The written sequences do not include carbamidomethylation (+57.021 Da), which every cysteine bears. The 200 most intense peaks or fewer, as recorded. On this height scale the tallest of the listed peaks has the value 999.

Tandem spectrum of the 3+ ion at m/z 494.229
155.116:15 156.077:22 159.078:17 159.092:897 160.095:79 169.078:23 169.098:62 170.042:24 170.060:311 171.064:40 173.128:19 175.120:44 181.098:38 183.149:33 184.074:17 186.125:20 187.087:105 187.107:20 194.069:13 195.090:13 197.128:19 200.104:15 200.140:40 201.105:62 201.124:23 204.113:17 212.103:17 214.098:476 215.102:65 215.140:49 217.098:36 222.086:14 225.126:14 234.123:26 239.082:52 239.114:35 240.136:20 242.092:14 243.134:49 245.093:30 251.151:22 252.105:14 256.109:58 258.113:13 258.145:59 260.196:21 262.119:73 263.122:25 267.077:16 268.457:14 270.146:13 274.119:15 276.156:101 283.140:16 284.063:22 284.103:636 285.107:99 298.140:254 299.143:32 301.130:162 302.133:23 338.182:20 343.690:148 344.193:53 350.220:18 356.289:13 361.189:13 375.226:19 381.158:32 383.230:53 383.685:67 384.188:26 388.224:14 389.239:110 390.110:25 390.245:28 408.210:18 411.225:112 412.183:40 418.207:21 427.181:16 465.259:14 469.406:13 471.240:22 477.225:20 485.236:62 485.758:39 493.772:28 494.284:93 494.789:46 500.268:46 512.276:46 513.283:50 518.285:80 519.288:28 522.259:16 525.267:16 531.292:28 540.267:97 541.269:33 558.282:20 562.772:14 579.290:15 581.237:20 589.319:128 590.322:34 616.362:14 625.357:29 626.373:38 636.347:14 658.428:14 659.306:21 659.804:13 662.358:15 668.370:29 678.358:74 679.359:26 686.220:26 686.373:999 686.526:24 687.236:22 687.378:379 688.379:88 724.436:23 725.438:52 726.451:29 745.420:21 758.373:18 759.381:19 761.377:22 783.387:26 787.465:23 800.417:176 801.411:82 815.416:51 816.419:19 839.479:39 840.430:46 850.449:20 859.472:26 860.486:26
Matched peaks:
y1: 175.120
y3: 418.207
y4: 531.292
y5: 678.358
y6: 815.416
y6++: 408.210
y9++: 579.290
y10++: 659.306
y4-H2O: 513.283
y10++ iso1: 659.804
y5 iso1: 679.359
y6 iso1: 816.419
Top candidate: YCNDIHFINER
Certainty: 90%
Modified residues: only the fixed ones; Molecular formula: C64H93N19O20S; Monoisotopic mass: 1479.6565 Da; Intensity explained: 4%; Bonds covered: 7 of 10; Neutral mass: 1479.665 Da
Another precursor seems to contribute: WNPAEIEK, 2+, precursor 493.75. Ions: y2 276.156, b2 301.130, y3 389.239, y4 518.285, y5 589.319, y6 686.373, y7 800.417

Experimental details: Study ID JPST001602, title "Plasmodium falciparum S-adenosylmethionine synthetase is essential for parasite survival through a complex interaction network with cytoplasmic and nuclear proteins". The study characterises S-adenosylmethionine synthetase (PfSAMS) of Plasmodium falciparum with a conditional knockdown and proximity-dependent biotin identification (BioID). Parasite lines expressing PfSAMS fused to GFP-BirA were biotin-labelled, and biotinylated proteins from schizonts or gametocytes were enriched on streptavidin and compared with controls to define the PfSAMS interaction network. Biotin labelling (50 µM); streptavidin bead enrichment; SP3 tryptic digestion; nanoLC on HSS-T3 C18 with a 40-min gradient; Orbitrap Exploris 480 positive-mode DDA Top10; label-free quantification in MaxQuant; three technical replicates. Sample details: organism: Plasmodium falciparum; strain: NF54; extract: streptavidin pull-down of biotinylated proteins; method: nanoLC-MS/MS Orbitrap Exploris 480 DDA positive mode. The protease used was trypsin. The experiment used HCD for fragmentation.